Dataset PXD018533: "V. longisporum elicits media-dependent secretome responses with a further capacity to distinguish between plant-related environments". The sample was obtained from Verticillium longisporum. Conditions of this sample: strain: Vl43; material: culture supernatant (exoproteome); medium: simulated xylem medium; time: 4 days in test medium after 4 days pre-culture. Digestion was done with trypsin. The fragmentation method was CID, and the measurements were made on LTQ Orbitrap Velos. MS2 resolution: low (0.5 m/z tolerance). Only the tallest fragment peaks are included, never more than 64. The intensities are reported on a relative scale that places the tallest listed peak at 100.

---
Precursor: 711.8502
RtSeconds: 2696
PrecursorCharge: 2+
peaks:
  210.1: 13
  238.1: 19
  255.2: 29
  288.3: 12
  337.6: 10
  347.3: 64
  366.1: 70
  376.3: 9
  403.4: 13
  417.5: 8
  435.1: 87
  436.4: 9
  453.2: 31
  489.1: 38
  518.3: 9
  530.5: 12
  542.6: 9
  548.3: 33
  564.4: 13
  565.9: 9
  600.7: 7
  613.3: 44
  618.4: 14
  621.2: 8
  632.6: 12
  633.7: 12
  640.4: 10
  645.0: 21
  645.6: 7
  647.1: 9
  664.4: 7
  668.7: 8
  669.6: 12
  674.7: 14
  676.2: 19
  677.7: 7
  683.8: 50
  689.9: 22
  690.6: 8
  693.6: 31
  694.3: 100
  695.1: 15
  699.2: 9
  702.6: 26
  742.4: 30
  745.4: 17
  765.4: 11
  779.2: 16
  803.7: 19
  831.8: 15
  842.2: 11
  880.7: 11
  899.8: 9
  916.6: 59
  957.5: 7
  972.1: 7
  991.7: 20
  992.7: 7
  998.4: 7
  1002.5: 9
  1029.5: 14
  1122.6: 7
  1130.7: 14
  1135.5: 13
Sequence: EYTIC[Propionamide]EPLDLR, probability 90%
Monoisotopic mass: 1421.6861 Da; Explained intensity: 26%; Cleavages seen: 7 of 10; Order not fixed by the main ion series: E1-Y2, P7-L8, L10-R11
Interpreted peaks: [(288.3, "y2"), (366.1, "a3"), (376.3, "b3-H2O"), (403.4, "y3"), (489.1, "b4-H2O"), (565.9, "y9 2+"), (613.3, "y5"), (742.4, "y6"), (916.6, "y7"), (1002.5, "b8-H2O"), (1029.5, "y8"), (1130.7, "y9"), (1135.5, "b9")]